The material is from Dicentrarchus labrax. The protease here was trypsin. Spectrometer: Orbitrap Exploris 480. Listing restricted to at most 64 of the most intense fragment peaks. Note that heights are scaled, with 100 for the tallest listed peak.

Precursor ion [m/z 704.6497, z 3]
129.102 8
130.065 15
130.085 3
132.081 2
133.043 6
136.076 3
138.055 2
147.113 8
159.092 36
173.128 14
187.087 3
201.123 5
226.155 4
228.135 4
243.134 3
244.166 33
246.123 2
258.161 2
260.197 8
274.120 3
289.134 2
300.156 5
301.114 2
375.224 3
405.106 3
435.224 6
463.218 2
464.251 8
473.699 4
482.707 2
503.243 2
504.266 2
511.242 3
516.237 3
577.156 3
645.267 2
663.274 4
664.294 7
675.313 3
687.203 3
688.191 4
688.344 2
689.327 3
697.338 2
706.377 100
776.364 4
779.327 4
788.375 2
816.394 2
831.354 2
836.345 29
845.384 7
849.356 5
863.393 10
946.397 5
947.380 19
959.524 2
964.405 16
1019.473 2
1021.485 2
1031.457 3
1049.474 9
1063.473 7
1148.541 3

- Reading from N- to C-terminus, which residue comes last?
  Lysine (K).

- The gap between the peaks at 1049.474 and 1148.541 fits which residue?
  The difference is 99.067, which corresponds to valine (V), residue mass 99.068.

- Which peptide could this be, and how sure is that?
  SLC[Carbamidomethyl]KGETSWVQGDC[Carbamidomethyl]EDIK
Certainty: 99%

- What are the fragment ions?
  * 147.11 = y1+
* 260.20 = y2+
* 375.22 = y3+
* 504.27 = y4+
* 664.29 = y5+
* 779.33 = y6+
* 836.35 = y7+
* 964.41 = y8+
* 482.71 = y8++
* 1063.47 = y9+
* 201.12 = b2+
* 675.31 = b6+
* 776.36 = b7+
* 863.39 = b8+
* 1049.47 = b9+
* 1148.54 = b10+
* 129.10 = y1-H2O+
* 130.09 = y1-NH3+
* 946.40 = y8-H2O+
* 947.38 = y8-NH3+
* 473.70 = y8-H2O++
* 845.38 = b8-H2O+
* 1031.46 = b9-H2O+
* 516.24 = b9-H2O++
* 173.13 = a2+
* 228.14 = internal VQ
* 274.12 = internal LC[Carbamidomethyl]
* 289.13 = internal C[Carbamidomethyl]K
* 301.11 = internal QGD
* 405.11 = internal DC[Carbamidomethyl]E
* 133.04 = C(cam) immonium
* 159.09 = W immonium

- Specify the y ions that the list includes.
  y1, y2, y3, y4, y5, y6, y7, y8 and y9.

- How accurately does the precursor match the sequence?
  theoretical_mz=704.6506; error=-1.3 ppm.

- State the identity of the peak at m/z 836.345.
  Peak at m/z 836.345, assigned y7+: the last 7 residues (GDCEDIK), charge 1+.